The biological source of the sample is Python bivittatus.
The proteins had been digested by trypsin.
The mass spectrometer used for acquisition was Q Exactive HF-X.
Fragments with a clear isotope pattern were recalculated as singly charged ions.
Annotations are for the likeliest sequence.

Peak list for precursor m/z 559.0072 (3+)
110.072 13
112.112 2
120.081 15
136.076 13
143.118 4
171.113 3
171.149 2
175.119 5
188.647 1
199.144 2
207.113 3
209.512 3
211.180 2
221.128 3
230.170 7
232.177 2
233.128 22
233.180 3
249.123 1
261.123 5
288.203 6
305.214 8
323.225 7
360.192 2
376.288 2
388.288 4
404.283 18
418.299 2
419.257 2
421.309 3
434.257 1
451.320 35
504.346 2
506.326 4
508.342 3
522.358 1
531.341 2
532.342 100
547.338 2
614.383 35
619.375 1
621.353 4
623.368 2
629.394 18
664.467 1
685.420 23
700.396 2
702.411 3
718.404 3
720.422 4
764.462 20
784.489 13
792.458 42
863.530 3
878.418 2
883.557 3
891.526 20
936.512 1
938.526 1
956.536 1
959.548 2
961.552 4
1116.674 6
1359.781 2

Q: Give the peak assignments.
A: b2 (532.34), b4 (792.46), y1 (451.32), y2 (614.38), y3 (685.42), PY-CO internal (233.13), b5 (891.53), a4 (764.46), b1 (404.28), b3 (629.39), y4 (784.49), Imm-Y (136.08), intact tag (305.21), PY internal (261.12), VA-CO internal (143.12), y5 (883.56), a5 (863.53), VA internal (171.11), a1 (376.29), PYV internal (360.19), VV internal (199.14), a2 (504.35), VV-CO internal (171.15)

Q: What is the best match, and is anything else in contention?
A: [TMTpro]-VQPYVVAYK[TMTpro] (99%)

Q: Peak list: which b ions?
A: b1, b2, b3, b4 and b5.